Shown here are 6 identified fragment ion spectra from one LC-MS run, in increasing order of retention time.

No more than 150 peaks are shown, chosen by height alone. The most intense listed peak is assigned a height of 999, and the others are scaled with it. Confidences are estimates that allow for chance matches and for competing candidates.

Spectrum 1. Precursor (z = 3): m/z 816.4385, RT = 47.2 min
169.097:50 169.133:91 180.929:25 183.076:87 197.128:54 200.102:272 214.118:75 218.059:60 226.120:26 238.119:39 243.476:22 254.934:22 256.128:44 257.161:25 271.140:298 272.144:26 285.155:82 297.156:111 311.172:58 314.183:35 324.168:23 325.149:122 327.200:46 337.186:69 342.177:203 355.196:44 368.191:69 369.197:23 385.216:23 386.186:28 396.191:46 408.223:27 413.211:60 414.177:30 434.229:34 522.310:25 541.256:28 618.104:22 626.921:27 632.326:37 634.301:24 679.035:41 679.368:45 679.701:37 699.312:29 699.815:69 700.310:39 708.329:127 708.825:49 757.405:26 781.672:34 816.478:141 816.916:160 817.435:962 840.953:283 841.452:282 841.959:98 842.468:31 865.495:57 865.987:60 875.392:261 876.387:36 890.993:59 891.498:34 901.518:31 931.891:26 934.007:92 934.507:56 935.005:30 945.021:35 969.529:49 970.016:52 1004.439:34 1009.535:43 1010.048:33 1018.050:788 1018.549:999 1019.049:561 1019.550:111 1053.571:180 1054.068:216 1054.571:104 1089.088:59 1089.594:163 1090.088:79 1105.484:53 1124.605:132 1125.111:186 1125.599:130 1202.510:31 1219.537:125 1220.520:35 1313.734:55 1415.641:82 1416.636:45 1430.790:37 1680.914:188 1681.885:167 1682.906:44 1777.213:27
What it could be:
1. AQAAAPASVPAQAPKRTQAPTKASE | highly likely
PTMs: none
Calculated mass: 2446.2928 Da
Matched intensity: 62%
Source protein: Large ribosomal subunit protein eL29 (RPL29, P47914)
Neutral mass: 2446.294 Da
Fragment assignments:
1018.549	y(20)++ iso1
1018.050	y(20)++
1019.049	y(20)++ iso2
271.140	b(3)
840.953	y(16)++
841.452	y(16)++ iso1
200.102	b(2)
1054.068	y(21)++ iso1
342.177	b(4)
1680.914	y(16)
1125.111	y(23)++ iso1
1053.571	y(21)++
1124.605	y(23)++
325.149	b(4)-NH3
1019.550	y(20)++ iso3
297.156	internal PAQ
1054.571	y(21)++ iso2
841.959	y(16)++ iso2
934.007	y(18)++
169.133	internal VP-CO
183.076	b(2)-NH3
214.118	internal AAA
368.191	internal PAQA
413.211	b(5)
1089.088	y(22)++
311.172	internal AAAP
934.507	y(18)++ iso1
1313.734	y(12)
197.128	internal VP
169.097	internal AP
969.529	y(19)++
327.200	internal PTK
396.191	b(5)-NH3
355.196	internal PASV
256.128	internal PAS
1009.535	y(20)-NH3++
238.119	internal PAS-H2O
632.326	y(6)
314.183	a(4)
434.229	y(4)
842.468	y(16)++ iso3
935.005	y(18)++ iso2
272.144	b(3) iso1
369.197	internal PAQA iso1
324.168	b(4)-H2O
Looks chimeric with: GC(+57.02)PVNTEPSGPTC(+57.02)EK (2+), giving b(2) 218.059, y(8) 875.392, y(9) 1004.439, y(10) 1105.484, y(13) 1415.641

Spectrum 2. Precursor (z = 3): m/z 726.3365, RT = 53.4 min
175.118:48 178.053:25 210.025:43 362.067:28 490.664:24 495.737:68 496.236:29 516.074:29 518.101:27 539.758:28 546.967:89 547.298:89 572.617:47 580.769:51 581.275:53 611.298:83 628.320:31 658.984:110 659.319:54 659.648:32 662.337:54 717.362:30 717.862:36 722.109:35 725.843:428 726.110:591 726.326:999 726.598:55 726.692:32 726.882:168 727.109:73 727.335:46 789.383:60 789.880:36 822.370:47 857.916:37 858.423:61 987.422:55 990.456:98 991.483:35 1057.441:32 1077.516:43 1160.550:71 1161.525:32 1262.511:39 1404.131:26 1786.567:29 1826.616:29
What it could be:
1. SDPYHATSGALSPAKDC(+57.02)GSQK | highly likely
PTMs: carbamidomethylation on C17
Calculated mass: 2175.9855 Da
Matched intensity: 17%
Source protein: Gap junction alpha-1 protein (GJA1, P17302)
Neutral mass: 2175.988 Da
Fragment assignments:
658.984	y(19)+++
990.456	y(9)
495.737	y(9)++
858.423	y(17)++ iso1
789.383	y(16)++
987.422	b(10)
659.319	y(19)+++ iso1
822.370	y(7)
1077.516	y(10)
857.916	y(17)++
789.880	y(16)++ iso1
659.648	y(19)+++ iso2
496.236	y(9)++ iso1

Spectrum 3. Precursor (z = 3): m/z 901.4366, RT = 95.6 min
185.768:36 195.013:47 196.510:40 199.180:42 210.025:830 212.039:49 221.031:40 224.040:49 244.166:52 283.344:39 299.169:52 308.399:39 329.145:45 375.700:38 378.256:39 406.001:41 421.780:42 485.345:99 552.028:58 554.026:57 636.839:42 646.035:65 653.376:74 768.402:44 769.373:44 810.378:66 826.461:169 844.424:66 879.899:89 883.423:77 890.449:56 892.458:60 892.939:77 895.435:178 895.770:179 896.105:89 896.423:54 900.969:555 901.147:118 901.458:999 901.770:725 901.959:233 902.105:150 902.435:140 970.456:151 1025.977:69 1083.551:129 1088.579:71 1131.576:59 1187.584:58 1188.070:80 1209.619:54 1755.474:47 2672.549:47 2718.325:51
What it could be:
1. EAQLQSRKEYEQELSDDLHVER | highly likely
PTMs: none
Calculated mass: 2701.2944 Da
Matched intensity: 16%
Source protein: Large ribosomal subunit protein mL55 (MRPL55, Q7Z7F7)
Neutral mass: 2701.288 Da
Fragment assignments:
895.770	precursor-H2O+++ iso1
895.435	precursor-H2O+++
970.456	y(8)
1083.551	y(9)
896.105	precursor-H2O+++ iso2
883.423	y(7)
653.376	y(5)
810.378	b(13)++
1187.584	y(19)++
329.145	b(3)
768.402	y(6)
375.700	y(6)-H2O++

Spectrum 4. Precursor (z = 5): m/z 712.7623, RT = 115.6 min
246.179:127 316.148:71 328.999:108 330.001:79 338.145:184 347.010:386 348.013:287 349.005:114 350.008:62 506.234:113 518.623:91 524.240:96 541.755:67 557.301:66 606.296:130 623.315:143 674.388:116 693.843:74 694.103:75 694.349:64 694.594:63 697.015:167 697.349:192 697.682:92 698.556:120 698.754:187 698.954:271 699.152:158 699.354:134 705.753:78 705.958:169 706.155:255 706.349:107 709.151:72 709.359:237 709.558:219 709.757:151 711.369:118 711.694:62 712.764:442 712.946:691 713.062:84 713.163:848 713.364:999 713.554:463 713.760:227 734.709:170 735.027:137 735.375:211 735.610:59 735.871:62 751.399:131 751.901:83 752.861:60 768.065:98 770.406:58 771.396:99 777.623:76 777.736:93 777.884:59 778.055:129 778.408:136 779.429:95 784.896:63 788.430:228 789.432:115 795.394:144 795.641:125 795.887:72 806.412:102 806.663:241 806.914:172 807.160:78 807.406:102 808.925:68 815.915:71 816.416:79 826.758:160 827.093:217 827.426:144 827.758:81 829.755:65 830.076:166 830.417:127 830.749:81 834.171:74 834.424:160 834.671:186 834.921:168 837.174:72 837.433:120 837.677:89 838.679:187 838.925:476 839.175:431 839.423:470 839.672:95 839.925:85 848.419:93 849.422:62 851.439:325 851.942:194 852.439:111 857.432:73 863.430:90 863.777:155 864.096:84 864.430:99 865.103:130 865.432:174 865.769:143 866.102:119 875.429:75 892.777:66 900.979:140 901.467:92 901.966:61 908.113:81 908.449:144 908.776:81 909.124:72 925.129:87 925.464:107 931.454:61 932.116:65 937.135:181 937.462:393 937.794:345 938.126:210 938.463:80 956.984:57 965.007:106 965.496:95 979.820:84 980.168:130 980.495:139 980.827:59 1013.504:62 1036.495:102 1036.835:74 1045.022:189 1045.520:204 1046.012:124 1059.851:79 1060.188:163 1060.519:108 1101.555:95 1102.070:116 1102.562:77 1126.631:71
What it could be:
1. AHESVVKSEDFSLPAYMDRRDHPLPEVAHVK | highly likely
PTMs: none
Calculated mass: 3558.7678 Da
Matched intensity: 22%
Source protein: Cytochrome c oxidase subunit 4 isoform 1, mitochondrial (COX4I1, P13073)
Neutral mass: 3558.775 Da
Fragment assignments:
937.462	y(24)+++ iso1
937.794	y(24)+++ iso2
709.359	precursor-NH3^5
709.558	precursor-NH3^5 iso1
827.093	y(21)+++ iso1
938.126	y(24)+++ iso3
338.145	b(3)
937.135	y(24)+++
865.432	y(22)+++ iso1
1060.188	b(28)+++ iso1
826.758	y(21)+++
709.757	precursor-NH3^5 iso2
908.449	y(23)+++ iso1
827.426	y(21)+++ iso2
623.315	b(6)
865.769	y(22)+++ iso2
751.399	b(7)
865.103	y(22)+++
246.179	y(2)
866.102	y(22)+++ iso3
506.234	b(5)-H2O
1060.519	b(28)+++ iso2
706.349	b(13)-H2O++
524.240	b(5)
779.429	y(7)
777.736	y(20)+++
518.623	y(13)+++
979.820	y(25)+++
908.776	y(23)+++ iso2
827.758	y(21)+++ iso3
908.113	y(23)+++
1059.851	b(28)+++
709.151	precursor-H2O^5
1126.631	y(10)
541.755	b(10)++

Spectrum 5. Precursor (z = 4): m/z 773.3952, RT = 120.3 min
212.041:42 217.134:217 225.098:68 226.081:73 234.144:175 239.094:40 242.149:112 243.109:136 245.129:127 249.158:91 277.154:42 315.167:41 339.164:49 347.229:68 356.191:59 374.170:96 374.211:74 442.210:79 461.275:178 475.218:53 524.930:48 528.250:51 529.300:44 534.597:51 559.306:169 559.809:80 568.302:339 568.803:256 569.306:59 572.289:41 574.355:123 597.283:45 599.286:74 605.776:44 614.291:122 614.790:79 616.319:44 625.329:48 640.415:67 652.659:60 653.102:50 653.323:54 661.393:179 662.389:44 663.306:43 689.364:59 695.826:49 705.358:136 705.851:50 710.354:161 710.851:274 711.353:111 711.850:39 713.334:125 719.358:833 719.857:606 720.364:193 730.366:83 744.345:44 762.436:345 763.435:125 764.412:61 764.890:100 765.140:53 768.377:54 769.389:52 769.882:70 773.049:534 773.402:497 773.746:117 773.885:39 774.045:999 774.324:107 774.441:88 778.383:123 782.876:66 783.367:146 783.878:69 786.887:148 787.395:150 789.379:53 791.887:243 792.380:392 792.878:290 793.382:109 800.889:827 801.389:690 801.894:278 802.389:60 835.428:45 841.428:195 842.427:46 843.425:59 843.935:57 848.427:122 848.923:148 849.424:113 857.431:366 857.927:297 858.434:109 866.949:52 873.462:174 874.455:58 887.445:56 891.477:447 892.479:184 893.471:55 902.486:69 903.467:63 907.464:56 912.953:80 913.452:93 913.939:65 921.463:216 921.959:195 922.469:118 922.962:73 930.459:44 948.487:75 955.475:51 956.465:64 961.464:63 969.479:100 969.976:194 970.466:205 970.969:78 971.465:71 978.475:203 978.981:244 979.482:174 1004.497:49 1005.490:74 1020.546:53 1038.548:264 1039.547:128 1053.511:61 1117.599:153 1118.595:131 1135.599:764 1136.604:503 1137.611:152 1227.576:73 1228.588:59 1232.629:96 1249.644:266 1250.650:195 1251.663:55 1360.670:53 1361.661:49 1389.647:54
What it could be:
1. QGREQNKPDSSPLYIQNPFETSLNISK | almost certain
PTMs: none
Calculated mass: 3089.5418 Da
Matched intensity: 72%
Neutral mass: 3089.552 Da
Fragment assignments:
719.358	b(13)++
800.889	b(14)++
1135.599	y(10)
801.389	b(14)++ iso1
719.857	b(13)++ iso1
1136.604	y(10) iso1
891.477	y(8)
792.380	b(14)-NH3++
857.431	b(15)++
762.436	y(7)
568.302	y(10)++
857.927	b(15)++ iso1
792.878	b(14)-NH3++ iso1
801.894	b(14)++ iso2
710.851	b(13)-NH3++
1249.644	y(11)
1038.548	y(9)
568.803	y(10)++ iso1
978.981	b(17)++ iso1
791.887	b(14)-H2O++
217.134	internal PF-CO
921.463	b(16)++
978.475	b(17)++
841.428	b(7)
921.959	b(16)++ iso1
1250.650	y(11) iso1
969.976	b(17)-NH3++
720.364	b(13)++ iso2
892.479	y(8) iso1
661.393	y(6)
461.275	y(4)
234.144	y(2)
873.462	y(8)-H2O
979.482	b(17)++ iso2
559.306	y(10)-H2O++
710.354	b(13)-H2O++
1117.599	y(10)-H2O
1137.611	y(10) iso2
848.923	b(15)-NH3++
243.109	internal QN
1118.595	y(10)-H2O iso1
1039.547	y(9) iso1
245.129	internal PF
713.334	b(6)
763.435	y(7) iso1
574.355	y(5)
614.291	b(11)++
848.427	b(15)-H2O++
922.469	b(16)++ iso2
849.424	b(15)-NH3++ iso1
242.149	internal IQ
711.353	b(13)-NH3++ iso1
858.434	b(15)++ iso2
793.382	b(14)-NH3++ iso2
969.479	b(17)-H2O++
1232.629	y(11)-NH3
374.170	internal PFE
913.452	b(16)-NH3++ iso1
249.158	internal LY-CO
559.809	y(10)-H2O++ iso1
912.953	b(16)-NH3++
442.210	b(12)+++
614.790	b(11)++ iso1
599.286	b(5)
374.211	internal PLY
1227.576	b(11)
347.229	y(3)
1053.511	b(9)
802.389	b(14)++ iso3
652.659	b(17)+++
1228.588	b(11) iso1
569.306	y(10)++ iso2
689.364	y(12)++
356.191	internal IQN
874.455	y(8)-NH3
1251.663	y(11) iso2
1360.670	y(12)-NH3
1020.546	y(9)-H2O
475.218	internal PFET
528.250	internal REQN
1361.661	y(12)-NH3 iso1
625.329	y(11)++
842.427	b(7) iso1
605.776	b(11)-NH3++
616.319	y(11)-H2O++
277.154	internal LY
315.167	internal SLN
711.850	b(13)-NH3++ iso2

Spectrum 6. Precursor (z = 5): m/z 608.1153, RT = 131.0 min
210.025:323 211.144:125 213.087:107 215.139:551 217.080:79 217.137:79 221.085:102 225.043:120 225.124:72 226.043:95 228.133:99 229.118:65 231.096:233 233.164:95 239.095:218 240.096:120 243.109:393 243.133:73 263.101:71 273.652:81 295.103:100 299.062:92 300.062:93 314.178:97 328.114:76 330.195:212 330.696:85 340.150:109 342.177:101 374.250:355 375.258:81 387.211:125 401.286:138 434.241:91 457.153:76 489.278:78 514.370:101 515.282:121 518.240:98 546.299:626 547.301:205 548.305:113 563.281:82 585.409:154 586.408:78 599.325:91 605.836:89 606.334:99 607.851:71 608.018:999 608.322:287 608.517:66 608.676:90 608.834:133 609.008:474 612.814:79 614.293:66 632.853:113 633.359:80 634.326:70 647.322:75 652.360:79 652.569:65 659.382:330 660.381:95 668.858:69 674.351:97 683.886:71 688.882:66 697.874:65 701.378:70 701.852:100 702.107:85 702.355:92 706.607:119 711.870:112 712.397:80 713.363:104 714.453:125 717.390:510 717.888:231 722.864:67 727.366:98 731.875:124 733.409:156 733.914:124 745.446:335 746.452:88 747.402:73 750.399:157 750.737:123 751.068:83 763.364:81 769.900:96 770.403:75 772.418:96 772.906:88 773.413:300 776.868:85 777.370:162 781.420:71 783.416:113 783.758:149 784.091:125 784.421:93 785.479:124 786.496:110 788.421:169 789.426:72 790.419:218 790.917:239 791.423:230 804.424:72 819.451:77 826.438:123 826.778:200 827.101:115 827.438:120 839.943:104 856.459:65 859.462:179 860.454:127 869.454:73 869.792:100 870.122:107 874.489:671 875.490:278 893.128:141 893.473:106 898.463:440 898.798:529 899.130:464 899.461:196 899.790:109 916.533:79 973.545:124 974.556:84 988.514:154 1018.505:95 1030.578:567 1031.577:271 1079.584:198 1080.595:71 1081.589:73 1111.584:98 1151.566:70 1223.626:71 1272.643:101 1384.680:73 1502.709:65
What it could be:
1. ITESEEVVSREVSGIKAAYEAELGDARK | almost certain
PTMs: none
Calculated mass: 3035.5411 Da
Matched intensity: 28%
Neutral mass: 3035.540 Da
Fragment assignments:
546.299	y(5)
215.139	b(2)
898.798	y(25)+++ iso1
899.130	y(25)+++ iso2
898.463	y(25)+++
374.250	y(3)
659.382	y(6)
330.195	y(6)++
547.301	y(5) iso1
826.778	y(23)+++ iso1
899.461	y(25)+++ iso3
859.462	y(8)
788.421	y(7)
750.399	y(21)+++
988.514	y(9)
826.438	y(23)+++
750.737	y(21)+++ iso1
548.305	y(5) iso2
783.416	y(22)+++
870.122	y(24)+++ iso2
839.943	y(16)++
869.792	y(24)+++ iso1
660.381	y(6) iso1
434.241	internal KAAY
330.696	y(6)++ iso1
751.068	y(21)+++ iso2
273.652	y(5)++
489.278	y(4)
647.322	y(12)++
869.454	y(24)+++
789.426	y(7) iso1
1151.566	y(10)

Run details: The study covers Homo sapiens and Mus musculus. Peptides were produced with trypsin as the protease. These spectra were measured on Q Exactive.